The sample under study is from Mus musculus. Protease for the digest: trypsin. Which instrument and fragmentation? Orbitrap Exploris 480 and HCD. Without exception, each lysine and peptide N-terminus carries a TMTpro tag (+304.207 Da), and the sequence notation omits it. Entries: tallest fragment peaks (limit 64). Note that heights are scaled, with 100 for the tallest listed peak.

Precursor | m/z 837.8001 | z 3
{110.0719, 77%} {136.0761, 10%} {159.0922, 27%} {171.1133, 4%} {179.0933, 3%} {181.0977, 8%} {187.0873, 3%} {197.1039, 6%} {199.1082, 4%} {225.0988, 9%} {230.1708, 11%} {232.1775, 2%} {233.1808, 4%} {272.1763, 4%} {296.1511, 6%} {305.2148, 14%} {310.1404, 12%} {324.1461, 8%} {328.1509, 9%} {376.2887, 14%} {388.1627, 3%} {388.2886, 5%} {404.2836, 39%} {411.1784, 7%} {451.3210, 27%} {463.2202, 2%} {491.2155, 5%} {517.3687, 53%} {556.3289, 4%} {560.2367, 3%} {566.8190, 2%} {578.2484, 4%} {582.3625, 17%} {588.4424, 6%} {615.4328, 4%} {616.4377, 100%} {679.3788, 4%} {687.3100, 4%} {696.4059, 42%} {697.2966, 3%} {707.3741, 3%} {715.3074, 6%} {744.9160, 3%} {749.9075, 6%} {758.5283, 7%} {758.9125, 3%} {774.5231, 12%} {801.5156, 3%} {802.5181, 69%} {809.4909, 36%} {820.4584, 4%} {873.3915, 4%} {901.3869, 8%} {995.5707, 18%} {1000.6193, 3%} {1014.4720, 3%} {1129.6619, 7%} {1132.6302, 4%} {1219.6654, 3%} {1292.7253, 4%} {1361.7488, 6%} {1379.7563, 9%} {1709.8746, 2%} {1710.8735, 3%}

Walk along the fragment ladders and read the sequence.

With m/z 837.8001 and charge 3+, the precursor has a neutral mass of 2510.378 Da.

The y series goes from the C-terminus, and its starting value is water plus a proton (19.018):
y1 451.3210: +432.3032 = K(+304.21)
y2 582.3625: +131.0415 = M
y3 696.4059: +114.0434 = N
y4 809.4909: +113.0850 = L/I
y5 995.5707: +186.0798 = W
y6 1132.6302: +137.0595 = H
y7 1219.6654: +87.0352 = S
y(n) 1709.8746: +490.2092 = an unresolved gap
MH+ - last y ion: 801.51 = an unresolved gap

b series, read from the N-terminus, starting from a proton (1.007):
b1 404.2836: +403.2763 = V with the terminal +304.21
b2 517.3687: +113.0851 = L/I
b3 616.4377: +99.0690 = V
b4 802.5181: +186.0804 = W
b6 1000.6193: +198.1012 = a gap consistent with P + T
b7 1129.6619: +129.0426 = E
b8 1292.7253: +163.0634 = Y
b9 1379.7563: +87.0310 = S

Together the steps give VLVW[gap 198.1012]EYSHWLNMK, with each open stretch written as its mass. Leu and Ile weigh the same, so both are written L.

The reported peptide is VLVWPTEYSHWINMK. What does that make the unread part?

198.1012: PT, 198.100 by calculation
Peptide mass: 2510.364 Da (calculated).

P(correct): 99%
What each peak is:
mz,ion
110.0719,immonium H
136.0761,immonium Y
159.0922,immonium W
171.1133,int. PT-28
181.0977,int. PT-18
197.1039,int. SH-28
199.1082,int. PT
225.0988,int. SH
296.1511,int. HW-28
305.2148,whole tag
310.1404,int. PTE-18
324.1461,int. HW
328.1509,int. PTE
376.2887,a1
388.1627,int. YSH
404.2836,b1
411.1784,int. SHW
451.3210,y1
491.2155,int. PTEY
517.3687,b2
566.8190,y6^2+
578.2484,int. PTEYS
582.3625,y2
588.4424,a3
616.4377,b3
679.3788,y3-17
696.4059,y3
715.3074,int. PTEYSH
749.9075,b10-18^2+
758.9125,b10^2+
774.5231,a4
802.5181,b4
809.4909,y4
995.5707,y5
1000.6193,b6
1129.6619,b7
1132.6302,y6
1219.6654,y7
1292.7253,b8
1361.7488,b9-18
1379.7563,b9
1709.8746,y11
1710.8735,y11 isotope